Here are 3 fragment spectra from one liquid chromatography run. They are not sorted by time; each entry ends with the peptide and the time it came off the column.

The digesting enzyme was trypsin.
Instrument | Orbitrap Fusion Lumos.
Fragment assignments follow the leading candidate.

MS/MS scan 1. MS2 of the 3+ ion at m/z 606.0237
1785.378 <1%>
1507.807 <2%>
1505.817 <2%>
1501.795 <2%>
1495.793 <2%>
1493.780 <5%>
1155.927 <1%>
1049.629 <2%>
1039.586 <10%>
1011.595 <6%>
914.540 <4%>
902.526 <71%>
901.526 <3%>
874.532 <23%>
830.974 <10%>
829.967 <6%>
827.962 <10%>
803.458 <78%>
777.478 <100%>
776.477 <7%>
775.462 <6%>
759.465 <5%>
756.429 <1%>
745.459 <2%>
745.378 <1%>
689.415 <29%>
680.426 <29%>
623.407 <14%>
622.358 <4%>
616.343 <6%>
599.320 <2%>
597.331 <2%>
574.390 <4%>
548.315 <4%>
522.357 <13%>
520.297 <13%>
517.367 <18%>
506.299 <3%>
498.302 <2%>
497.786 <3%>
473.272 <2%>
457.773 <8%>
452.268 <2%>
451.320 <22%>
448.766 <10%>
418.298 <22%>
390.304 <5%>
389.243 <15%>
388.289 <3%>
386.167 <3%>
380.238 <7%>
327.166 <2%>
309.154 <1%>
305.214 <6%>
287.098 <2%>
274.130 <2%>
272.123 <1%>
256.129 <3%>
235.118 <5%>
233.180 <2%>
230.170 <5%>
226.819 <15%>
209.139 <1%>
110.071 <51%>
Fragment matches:
y5+	777.478
b5+	803.458
b6+	902.526
Imm-H	110.071
y4+	680.426
b4+	689.415
a6+	874.532
b1+	418.298
y1+	451.320
b2+	517.367
y5++	389.243
y3+	623.407
y2+	522.357
b7++	520.297
y6-H2O++	448.766
b7+	1039.586
y6++	457.773
y5-H2O++	380.238
whole tag	305.214
a5+	775.462
a7+	1011.595
y5-H2O+	759.465
a1+	390.304
int HP	235.118
b3+	574.390
y6+	914.540
int VGN[+0.9840]N	386.167
int PGT	256.129
int GN[+0.9840]N	287.098
int PGTA	327.166
b9++	597.331
y7-H2O++	498.302
int VGN[+0.9840]	272.123
Proposed peptide: [+304.2071]-IVGN[+0.9840]NVHPGTAK[+304.2071] (fairly confident, 95%)
Eluted at 48.5 min

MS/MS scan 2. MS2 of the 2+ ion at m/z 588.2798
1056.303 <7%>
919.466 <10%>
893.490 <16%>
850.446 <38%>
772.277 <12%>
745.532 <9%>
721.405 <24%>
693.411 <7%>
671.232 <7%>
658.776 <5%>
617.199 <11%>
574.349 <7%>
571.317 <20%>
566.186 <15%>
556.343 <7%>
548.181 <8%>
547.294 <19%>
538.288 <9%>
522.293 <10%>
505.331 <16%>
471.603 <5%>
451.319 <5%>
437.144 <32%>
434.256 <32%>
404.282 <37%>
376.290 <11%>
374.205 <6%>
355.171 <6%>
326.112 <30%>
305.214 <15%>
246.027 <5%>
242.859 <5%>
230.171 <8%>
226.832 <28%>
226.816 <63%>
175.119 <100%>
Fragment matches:
y1+	175.119
b5+	850.446
b1+	404.282
y3-H2O+	437.144
y2+	326.112
b4+	721.405
b2+	505.331
whole tag	305.214
y4-H2O+	566.186
y6+	772.277
a1+	376.290
a4+	693.411
y5+	671.232
b3-H2O+	574.349
Proposed peptide: [+304.2071]-VTSEEC[+47.9847]R (fairly confident, 90%)
Eluted at 30.6 min

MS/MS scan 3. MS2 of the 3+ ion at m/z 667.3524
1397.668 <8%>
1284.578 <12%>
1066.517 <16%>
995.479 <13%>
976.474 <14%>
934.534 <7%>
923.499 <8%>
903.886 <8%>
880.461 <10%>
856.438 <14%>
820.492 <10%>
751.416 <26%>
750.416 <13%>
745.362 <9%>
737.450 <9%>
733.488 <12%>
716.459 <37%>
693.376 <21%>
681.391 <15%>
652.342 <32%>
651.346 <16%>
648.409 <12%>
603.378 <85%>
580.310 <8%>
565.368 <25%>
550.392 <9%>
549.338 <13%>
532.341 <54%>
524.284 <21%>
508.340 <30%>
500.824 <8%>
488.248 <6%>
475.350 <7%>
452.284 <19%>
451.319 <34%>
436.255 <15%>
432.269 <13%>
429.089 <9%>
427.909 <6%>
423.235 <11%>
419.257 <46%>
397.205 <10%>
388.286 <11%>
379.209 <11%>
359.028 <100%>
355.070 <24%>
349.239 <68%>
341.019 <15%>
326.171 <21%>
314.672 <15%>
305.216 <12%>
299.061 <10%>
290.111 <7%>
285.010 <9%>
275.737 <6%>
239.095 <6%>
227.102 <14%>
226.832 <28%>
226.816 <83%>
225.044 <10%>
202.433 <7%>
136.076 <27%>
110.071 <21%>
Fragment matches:
b3+	603.378
b2+	532.341
b1+	419.257
b4+	716.459
y5+	652.342
y6+	751.416
y4+	524.284
y9+	1066.517
y8+	995.479
y10+	1284.578
whole tag	305.216
y3+	423.235
y7+	880.461
y11+	1397.668
b5+	934.534
Proposed peptide: [+304.2071]-NIAIW[+31.9898]ADEVQTFTR (fairly confident, 90%)
Eluted at 83.5 min